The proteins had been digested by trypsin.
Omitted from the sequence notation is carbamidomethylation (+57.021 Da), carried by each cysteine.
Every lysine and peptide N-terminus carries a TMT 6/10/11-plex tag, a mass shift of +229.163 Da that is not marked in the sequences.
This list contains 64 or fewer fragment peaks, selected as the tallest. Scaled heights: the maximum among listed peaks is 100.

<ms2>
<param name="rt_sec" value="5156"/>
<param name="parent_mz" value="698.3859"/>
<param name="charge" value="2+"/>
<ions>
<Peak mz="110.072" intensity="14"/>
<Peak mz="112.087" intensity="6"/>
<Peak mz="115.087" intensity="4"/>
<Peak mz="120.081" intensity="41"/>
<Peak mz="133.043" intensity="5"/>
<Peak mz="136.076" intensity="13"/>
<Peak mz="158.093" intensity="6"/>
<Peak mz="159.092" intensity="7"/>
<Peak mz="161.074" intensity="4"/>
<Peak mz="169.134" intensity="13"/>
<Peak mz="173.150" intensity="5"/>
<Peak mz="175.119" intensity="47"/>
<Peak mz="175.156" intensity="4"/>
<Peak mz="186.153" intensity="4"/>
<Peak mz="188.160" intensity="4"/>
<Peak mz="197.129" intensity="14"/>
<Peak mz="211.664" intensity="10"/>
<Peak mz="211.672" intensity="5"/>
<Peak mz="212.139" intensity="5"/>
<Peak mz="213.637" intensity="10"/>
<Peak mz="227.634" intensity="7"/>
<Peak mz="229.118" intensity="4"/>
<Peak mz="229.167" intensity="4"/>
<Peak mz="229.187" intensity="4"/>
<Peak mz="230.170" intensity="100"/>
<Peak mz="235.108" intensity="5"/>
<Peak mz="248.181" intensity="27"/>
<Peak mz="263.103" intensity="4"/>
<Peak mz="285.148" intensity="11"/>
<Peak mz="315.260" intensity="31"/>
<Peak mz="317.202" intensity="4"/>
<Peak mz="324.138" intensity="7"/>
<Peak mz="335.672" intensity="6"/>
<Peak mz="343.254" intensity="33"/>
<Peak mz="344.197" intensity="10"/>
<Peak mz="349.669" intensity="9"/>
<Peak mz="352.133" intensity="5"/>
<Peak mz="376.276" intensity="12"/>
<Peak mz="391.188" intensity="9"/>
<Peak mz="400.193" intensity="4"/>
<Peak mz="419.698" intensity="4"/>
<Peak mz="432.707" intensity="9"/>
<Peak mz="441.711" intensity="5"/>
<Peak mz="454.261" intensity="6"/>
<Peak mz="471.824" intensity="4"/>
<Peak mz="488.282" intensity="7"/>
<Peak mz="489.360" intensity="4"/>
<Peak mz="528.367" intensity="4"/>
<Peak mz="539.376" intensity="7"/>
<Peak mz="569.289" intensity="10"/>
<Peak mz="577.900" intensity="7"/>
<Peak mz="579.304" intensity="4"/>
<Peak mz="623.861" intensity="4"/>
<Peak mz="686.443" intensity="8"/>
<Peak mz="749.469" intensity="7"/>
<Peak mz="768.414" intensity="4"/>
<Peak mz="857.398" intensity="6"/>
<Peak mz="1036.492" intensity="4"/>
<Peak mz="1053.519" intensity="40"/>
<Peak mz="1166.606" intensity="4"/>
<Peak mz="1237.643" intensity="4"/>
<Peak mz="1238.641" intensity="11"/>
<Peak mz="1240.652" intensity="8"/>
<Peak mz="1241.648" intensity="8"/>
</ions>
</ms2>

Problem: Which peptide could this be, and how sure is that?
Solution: LPVFFCLDR - secure, 99%

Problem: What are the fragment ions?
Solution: 112.087 -> imm(R-NH3), 120.081 -> imm(F), 133.043 -> imm(C(cam)), 158.093 -> y1-NH3, 175.119 -> y1, 230.170 -> cleaved tag, 315.260 -> a1, 343.254 -> b1, 344.197 -> int(PVF), 539.376 -> b3, 686.443 -> b4, 857.398 -> y6, 1036.492 -> y8-NH3, 1053.519 -> y8

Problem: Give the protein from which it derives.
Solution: 1-deoxy-D-xylulose-5-phosphate synthase (dxs, Q8GAA0), residues 412 to 420 (not unique: other genes encoding it, 1).